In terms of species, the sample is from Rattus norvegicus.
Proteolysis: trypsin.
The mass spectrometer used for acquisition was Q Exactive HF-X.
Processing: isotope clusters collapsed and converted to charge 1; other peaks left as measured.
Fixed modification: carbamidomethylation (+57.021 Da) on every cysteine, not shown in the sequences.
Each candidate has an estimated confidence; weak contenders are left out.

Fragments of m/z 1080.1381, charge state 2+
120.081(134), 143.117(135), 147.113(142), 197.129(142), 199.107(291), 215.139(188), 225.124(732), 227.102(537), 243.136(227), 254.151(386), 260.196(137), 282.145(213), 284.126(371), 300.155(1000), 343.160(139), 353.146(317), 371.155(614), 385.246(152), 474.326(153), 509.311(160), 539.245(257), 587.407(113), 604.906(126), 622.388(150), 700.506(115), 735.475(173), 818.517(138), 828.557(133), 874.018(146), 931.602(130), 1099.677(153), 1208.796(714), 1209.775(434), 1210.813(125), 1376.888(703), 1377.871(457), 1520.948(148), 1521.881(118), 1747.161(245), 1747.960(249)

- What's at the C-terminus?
  Lysine, K.

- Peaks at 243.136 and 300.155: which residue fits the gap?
  Here the gap is 57.019, a match for glycine (G) with its residue mass of 57.021.

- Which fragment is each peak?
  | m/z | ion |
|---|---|
| 147.113 | y1 +K |
| 260.196 | y2 +I |
| 474.326 | y4 +TL |
| 587.407 | y5 +L |
| 700.506 | y6 +L |
| 828.557 | y7 +Q |
| 1208.796 | y11 |
| 604.906 | y11²⁺ |
| 1376.888 | y13 +PA |
| 1520.948 | y15 +GS |
| 874.018 | y17²⁺ +PE |
| 243.136 | b2 +EL |
| 300.155 | b3 +G |
| 225.124 | b2-H2O |
| 282.145 | b3-H2O |
| 215.139 | a2 |
| 199.107 | int(PE-CO) |
| 227.102 | int(PE) |
| 284.126 | int(PEG) |
| 371.155 | int(PEGS) |
| 509.311 | int(PGLLQ) |
| 539.245 | int(PEGSPA) |
| 622.388 | int(PGLLQL) |

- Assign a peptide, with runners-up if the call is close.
  ELGLPEGSPAPGLLQLLTLIK (confidence 0.99)

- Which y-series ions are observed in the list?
  y1, y2, y4, y5, y6, y7, y11, y13, y15 and y17.

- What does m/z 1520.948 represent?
  The peak at m/z 1520.948 is the ion y15, which here means the last 15 residues (GSPAPGLLQLLTLIK), charge 1+.

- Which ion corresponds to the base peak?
  The annotation at m/z 300.155 is b3, which stands for the first 3 residues (ELG), charge 1+.

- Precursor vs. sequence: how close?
  With a calculated m/z of 1080.1379, the error comes to +0.2 ppm.